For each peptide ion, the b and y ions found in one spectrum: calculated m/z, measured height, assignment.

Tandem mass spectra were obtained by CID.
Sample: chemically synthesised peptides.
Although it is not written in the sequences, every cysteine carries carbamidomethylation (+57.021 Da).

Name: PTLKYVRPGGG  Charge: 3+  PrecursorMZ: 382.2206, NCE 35
133.061 3 y2
190.082 2 y3
199.108 14 b2
220.647 7 b4++
271.656 3 y6++
287.135 27 y4
302.179 23 b5++
312.192 13 b3
351.713 18 b6++
353.188 42 y7++
417.235 20 y8++
429.763 42 b7++
440.287 21 b4
443.236 65 y5
473.777 49 y9++
478.290 15 b8++
506.801 19 b9++
524.301 100 y10++
535.311 44 b10++
542.305 54 y6
603.350 2 b5
702.419 1 b6
705.368 38 y7
833.463 6 y8

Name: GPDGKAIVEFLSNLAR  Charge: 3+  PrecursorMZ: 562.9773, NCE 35
175.119 13 y1
228.116 2 b5++
246.156 36 y2
263.635 2 b6++
270.108 6 b3
280.661 3 y5++
320.177 1 b7++
327.130 3 b4
337.203 14 y6++
359.240 21 y3
369.711 7 b8++
410.737 26 y7++
434.232 33 b9++
455.225 14 b5
473.283 63 y4
475.259 9 y8++
507.766 100 b10++
524.793 30 y9++
526.262 14 b6
560.315 4 y5
581.335 3 y10++
607.824 41 b12++
616.854 3 y11++
639.346 18 b7
664.846 19 b13++
673.399 63 y6
680.901 6 y12++
709.412 5 y13++
721.388 59 b14++
738.414 30 b8
756.906 21 b15++
766.925 6 y14++
815.452 3 y15++
820.468 24 y7
867.457 28 b9
949.510 5 y8
1014.525 22 b10

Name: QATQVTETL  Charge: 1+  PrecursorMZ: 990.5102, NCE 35
301.151 3 b3
429.209 9 b4
463.240 5 y4
528.278 38 b5
562.308 6 y5
629.325 21 b6
690.367 14 y6
758.368 93 b7
791.415 20 y7
859.416 100 b8

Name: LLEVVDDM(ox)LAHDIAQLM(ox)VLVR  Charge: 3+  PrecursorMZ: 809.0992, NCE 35
243.674 2 y4++
274.187 22 y2
356.218 6 b3
373.733 3 y6++
387.271 10 y3
437.763 2 y7++
455.286 9 b4
473.281 14 y8++
486.340 15 y4
554.355 5 b5
587.337 3 y10++
633.375 31 y5
655.866 15 y11++
669.382 5 b6
684.329 20 b12++
691.385 8 y12++
740.871 21 b13++
746.459 22 y6
747.927 8 y13++
776.390 24 b14++
784.409 20 b7
821.444 2 y14++
840.419 34 b15++
874.518 20 y7
878.958 10 y15++
896.961 27 b16++
931.444 1 b8
936.471 29 y16++
945.555 17 y8
970.479 36 b17++
986.006 37 y17++
1020.013 20 b18++
1035.540 28 y18++
1044.528 2 b9
1058.639 3 y9
1076.555 100 b19++
1100.061 65 y19++
1115.565 3 b10
1126.089 45 b20++
1156.603 3 y20++
1367.651 5 b12
1480.735 2 b13
1551.772 2 b14
1679.831 1 b15

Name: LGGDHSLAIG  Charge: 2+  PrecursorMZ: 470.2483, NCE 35
189.123 15 y2
260.160 3 y3
376.190 15 b8++
385.196 1 y8++
413.706 4 y9++
432.732 100 b9++
680.336 8 b7
751.373 90 b8
864.457 1 b9

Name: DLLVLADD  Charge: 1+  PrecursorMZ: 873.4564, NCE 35
342.202 16 b3
433.193 12 y4
441.271 32 b4
532.261 11 y5
554.355 55 b5
625.392 100 b6
645.345 8 y6
740.419 82 b7
758.429 4 y7

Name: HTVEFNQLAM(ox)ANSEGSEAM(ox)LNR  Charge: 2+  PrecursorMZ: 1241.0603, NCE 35
402.246 5 y3
467.225 10 b4
614.293 10 b5
620.318 19 y5
728.336 14 b6
749.361 10 y6
836.393 10 y7
856.395 14 b7
893.415 43 y8
934.417 5 y17++
969.479 38 b8
1007.951 5 y18++
1022.457 19 y9
1040.516 48 b9
1109.489 33 y10
1122.007 5 y20++
1154.004 5 b21++
1172.531 5 y21++
1187.551 43 b10
1223.532 100 y11
1258.589 14 b11
1294.569 33 y12
1372.631 29 b12
1441.605 29 y13
1459.663 10 b13
1512.642 33 y14
1588.706 19 b14
1625.726 19 y15
1753.784 14 y16
1861.802 10 b17
1867.827 10 y17
1932.839 5 b18

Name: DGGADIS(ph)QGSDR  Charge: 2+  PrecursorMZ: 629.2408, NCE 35
230.077 13 b3
290.146 8 y2
301.114 20 b4
365.132 3 y6++
377.178 11 y3
416.141 34 b5
421.674 1 y7++
434.199 33 y4
479.187 4 y8++
514.706 15 y9++
529.225 47 b6
543.217 23 y10++
562.258 39 y5
571.727 100 y11++
696.224 3 b7
729.256 94 y6
824.282 5 b8
842.340 34 y7
881.304 4 b9
957.367 34 y8
968.336 4 b10
1028.404 4 y9
1083.363 3 b11
1085.426 1 y10

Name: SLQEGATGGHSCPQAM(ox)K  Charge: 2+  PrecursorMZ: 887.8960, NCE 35
294.148 12 y2
365.185 12 y3
458.225 6 b4
586.283 12 b6
590.297 76 y5
659.287 29 y13++
687.331 12 b7
705.807 6 b14++
723.809 29 y14++
741.326 12 b15++
750.327 29 y6
787.838 24 y15++
801.374 12 b9
814.843 18 b16++
837.359 71 y7
938.433 47 b10
974.418 29 y8
1025.465 47 b11
1031.440 29 y9
1088.461 76 y10
1185.495 100 b12
1189.509 65 y11
1260.546 12 y12
1317.567 29 y13
1410.607 29 b14
1446.610 12 y14
1481.644 29 b15

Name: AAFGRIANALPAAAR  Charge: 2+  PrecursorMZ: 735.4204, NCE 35
246.156 2 y2
290.150 1 b3
317.193 3 y3
344.200 14 b7++
347.171 2 b4
388.230 2 y4
427.746 3 y9++
436.741 4 b9++
484.288 3 y10++
485.283 62 y5
493.283 3 b10++
503.272 26 b5
541.809 5 b11++
562.338 6 y11++
577.327 3 b12++
590.849 5 y12++
598.367 27 y6
612.846 5 b13++
616.357 5 b6
648.365 2 b14++
664.383 11 y13++
669.404 30 y7
687.394 10 b7
699.902 5 y14++
783.447 34 y8
801.437 11 b8
854.484 67 y9
872.474 24 b9
967.568 68 y10
985.558 100 b10
1153.648 9 b12
1180.691 1 y12
1224.685 11 b13
1295.722 39 b14

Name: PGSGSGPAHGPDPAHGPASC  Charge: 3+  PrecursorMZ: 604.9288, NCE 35
179.048 4 y1
242.114 3 b3
266.081 6 y2
299.135 2 b4
337.118 1 y3
350.148 2 y7++
374.672 5 b9++
386.167 3 b5
398.674 2 y8++
403.183 8 b10++
434.170 5 y4
443.188 2 b6
451.709 3 b11++
456.187 8 y9++
491.192 13 y5
504.714 17 y10++
509.223 100 b12++
533.225 18 y11++
540.241 27 b7
557.749 7 b13++
593.268 37 b14++
611.278 2 b8
628.251 5 y6
637.273 2 y13++
661.797 10 b15++
685.799 6 y14++
690.308 5 b16++
699.288 3 y7
714.310 12 y15++
738.834 2 b17++
748.337 10 b9
757.826 4 y16++
774.353 15 b18++
786.336 14 y17++
796.341 45 y8
805.359 3 b10
817.869 24 b19++
829.852 32 y18++
858.363 21 y19++
911.368 2 y9
1008.420 5 y10
1017.438 3 b12
1065.442 5 y11